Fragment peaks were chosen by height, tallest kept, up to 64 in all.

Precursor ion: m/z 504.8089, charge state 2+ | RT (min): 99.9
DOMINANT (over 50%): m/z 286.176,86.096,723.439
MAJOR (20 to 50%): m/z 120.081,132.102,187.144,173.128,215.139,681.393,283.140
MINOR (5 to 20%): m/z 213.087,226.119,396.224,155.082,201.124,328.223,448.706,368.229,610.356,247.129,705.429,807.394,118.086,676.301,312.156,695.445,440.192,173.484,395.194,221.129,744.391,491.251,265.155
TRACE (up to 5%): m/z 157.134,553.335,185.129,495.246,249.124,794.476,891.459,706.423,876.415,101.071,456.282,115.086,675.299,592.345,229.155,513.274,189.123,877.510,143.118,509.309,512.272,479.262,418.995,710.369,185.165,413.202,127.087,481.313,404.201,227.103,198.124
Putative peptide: TLLPQGLPGL
Conf.: 0.99
PTMs: none
Chemical formula: C47H81N11O13
Calculated mass: 1007.6015 Da
Precursor error: +1.7 ppm
Explained intensity: 63%
Backbone bonds with an ion: 7 of 9
Protein match: Antigen peptide transporter 2 (TAP2, Q03519)
Position in protein: 29-38
Peak labels: 286.176 is y3, 86.096 is imm(L/I), 723.439 is b7, 132.102 is y1, 187.144 is a2, 215.139 is b2, 681.393 is y7, 283.140 is int(PQG), 226.119 is int(PQ), 396.224 is int(LPQG), 155.082 is int(PG), 328.223 is b3, 610.356 is b6, 705.429 is b7-H2O, 695.445 is a7, 553.335 is b5, 794.476 is y8, 101.071 is imm(Q), 456.282 is y5, 592.345 is b6-H2O, 189.123 is y2, 877.510 is b9, 127.087 is int(PG-CO), 198.124 is int(PQ-CO)

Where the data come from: The sample analysed here came from Homo sapiens. Recorded for this sample: run type: fraction series; strain: SK-N-MC expressing HLA-A*02:01; material: cells; health: Ewing sarcoma; treatment: interferon gamma; dose: 100 IU/mL; time: 24 h; extract: HLA class I peptides (bb7.2 immunoprecipitation); fraction: 1. These are peptides measured without any protease digest. The mass spectrometer used was Orbitrap Fusion, with HCD as the fragmentation method.